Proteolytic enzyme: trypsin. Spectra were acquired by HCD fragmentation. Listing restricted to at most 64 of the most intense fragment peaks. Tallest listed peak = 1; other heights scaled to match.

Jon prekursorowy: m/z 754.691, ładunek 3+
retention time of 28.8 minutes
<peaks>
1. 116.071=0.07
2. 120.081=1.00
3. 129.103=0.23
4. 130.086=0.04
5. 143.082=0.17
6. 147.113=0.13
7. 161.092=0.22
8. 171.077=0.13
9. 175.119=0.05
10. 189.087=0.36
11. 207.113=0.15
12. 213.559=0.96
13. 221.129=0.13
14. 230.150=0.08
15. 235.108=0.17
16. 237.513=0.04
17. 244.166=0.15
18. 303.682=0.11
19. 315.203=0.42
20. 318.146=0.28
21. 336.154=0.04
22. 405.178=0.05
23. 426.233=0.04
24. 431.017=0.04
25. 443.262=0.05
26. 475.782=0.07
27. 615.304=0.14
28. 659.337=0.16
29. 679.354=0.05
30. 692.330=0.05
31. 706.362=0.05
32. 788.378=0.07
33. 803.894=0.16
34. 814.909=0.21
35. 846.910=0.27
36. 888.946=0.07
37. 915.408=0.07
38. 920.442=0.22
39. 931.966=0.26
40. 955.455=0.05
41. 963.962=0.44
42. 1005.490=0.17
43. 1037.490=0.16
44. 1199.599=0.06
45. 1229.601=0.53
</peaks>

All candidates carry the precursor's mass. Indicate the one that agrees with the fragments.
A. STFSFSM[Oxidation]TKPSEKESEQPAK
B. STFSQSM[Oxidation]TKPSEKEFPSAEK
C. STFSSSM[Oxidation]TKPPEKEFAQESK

Answer: A

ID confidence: 99%
Ion assignments: y1 +K at 147.113, y3 +PA at 315.203, y4 +Q at 443.262, y6 +SE at 659.337, y7 +E at 788.378, y11 at 1229.601, y11++ at 615.304, y12++ +K at 679.354, y15++ +SM[Oxidation]T at 846.910, y16++ +F at 920.442, y17++ +S at 963.962, y18++ +F at 1037.490, b2 +ST at 189.087, b3 +F at 336.154, y1-H2O at 129.103, y1-NH3 at 130.086, y4-NH3 at 426.233, y15-CH4SO++ at 814.909, y17-CH4SO++ at 931.966, y17-NH3++ at 955.455, y18-CH4SO++ at 1005.490, b2-H2O at 171.077, b3-H2O at 318.146, b4-H2O at 405.178, a2 at 161.092, internal FS-CO at 207.113, internal TK at 230.150, internal FS at 235.108, Imm-F at 120.081